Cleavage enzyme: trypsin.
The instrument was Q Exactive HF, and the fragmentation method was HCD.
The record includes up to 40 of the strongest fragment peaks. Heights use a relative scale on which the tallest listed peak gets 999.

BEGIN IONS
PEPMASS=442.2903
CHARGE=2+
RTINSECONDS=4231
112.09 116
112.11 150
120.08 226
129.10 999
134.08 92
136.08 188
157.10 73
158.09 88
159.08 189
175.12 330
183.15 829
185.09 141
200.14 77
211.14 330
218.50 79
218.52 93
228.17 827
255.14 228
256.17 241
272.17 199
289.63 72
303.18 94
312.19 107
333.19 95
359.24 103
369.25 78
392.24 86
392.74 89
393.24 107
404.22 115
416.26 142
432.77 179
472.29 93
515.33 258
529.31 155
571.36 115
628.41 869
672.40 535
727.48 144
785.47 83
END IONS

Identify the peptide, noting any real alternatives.
(+57.02)-VVLVLAGR (high, 85%)

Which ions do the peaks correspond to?
129.10 is a_1; 628.41 is y_6; 228.17 is a_2; 175.12 is y_1; 515.33 is y_5; 256.17 is b_2; 727.48 is y_7; 416.26 is y_4; 112.09 is immonium R-NH3; 303.18 is y_3; 158.09 is y_1-NH3; 369.25 is b_3; 157.10 is b_1